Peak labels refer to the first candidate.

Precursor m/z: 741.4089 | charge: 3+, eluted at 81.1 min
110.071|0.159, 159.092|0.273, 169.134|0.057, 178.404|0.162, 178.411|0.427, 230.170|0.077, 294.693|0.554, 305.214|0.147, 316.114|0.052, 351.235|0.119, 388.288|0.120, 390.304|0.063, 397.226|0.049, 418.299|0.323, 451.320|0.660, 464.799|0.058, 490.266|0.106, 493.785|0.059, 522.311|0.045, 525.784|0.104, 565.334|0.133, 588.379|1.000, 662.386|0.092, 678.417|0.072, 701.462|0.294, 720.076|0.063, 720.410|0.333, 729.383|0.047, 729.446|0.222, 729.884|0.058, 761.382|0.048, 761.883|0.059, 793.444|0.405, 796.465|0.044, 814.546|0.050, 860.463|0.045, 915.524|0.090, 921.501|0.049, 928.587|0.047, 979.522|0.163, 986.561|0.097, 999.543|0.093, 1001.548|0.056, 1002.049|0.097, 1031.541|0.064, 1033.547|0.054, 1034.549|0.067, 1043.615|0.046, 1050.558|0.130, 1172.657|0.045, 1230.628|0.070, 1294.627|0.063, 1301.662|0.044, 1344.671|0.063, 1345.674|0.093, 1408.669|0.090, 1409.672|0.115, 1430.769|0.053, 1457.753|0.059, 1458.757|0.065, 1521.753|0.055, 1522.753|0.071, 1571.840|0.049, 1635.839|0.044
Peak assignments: y1+ (451.320); y2+ (588.379); y2++ (294.693); y3+ (701.462); y3++ (351.235); y4+ (814.546); y5+ (928.587); y5++ (464.799); y6+ (1043.615); y6++ (522.311); y7+ (1172.657); b1+ (418.299); b2+ (565.334); b3+ (678.417); b4+ (793.444); b5+ (979.522); b6+ (1050.558); b8+ (1294.627); b9+ (1408.669); b10+ (1521.753); b4-CH4SO+ (729.446); b5-CH4SO+ (915.524); b6-CH4SO+ (986.561); b8-CH4SO+ (1230.628); b9-CH4SO+ (1344.671); b10-CH4SO+ (1457.753); a1+ (390.304); precursor-CH4SO+++ (720.076); internal AED (316.114); Imm-H (110.071); Imm-W (159.092); whole tag (305.214); b9-CH4SO+ isotope (1345.674); b9+ isotope (1409.672); b10-CH4SO+ isotope (1458.757); b10+ isotope (1522.753)
Candidate: [TMTpro]-LM[Oxidation]LDWAEDNLIHK[TMTpro] [99%]
PTMs: a TMTpro tag on the N-terminus, oxidation on M2 and a TMTpro tag on K13
Chemical formula: C88[13C]14H162N20[15N]4O28S
Calculated monoisotopic mass: 2221.2062 Da
Share of listed intensity explained: 70%
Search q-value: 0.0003
Source protein: NACHT, LRR and PYD domains-containing protein 2 (NLRP2, Q9NX02)
Protein's organism: Homo sapiens
Order not fixed by the main ion series: none

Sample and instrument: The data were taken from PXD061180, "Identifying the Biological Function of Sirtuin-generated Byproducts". The sample was obtained from Homo sapiens. Conditions of this sample: strain: HCT116; material: cell lysate; extract: soluble fraction after 48-58 °C heat gradient; multiplexed treatments: water control, O-acetyl-ADP-ribose, ADP-ribose, nicotinamide, NAD, AMP (1 mM each). The digestion used trypsin. Instrument: Orbitrap Fusion Lumos, HCD.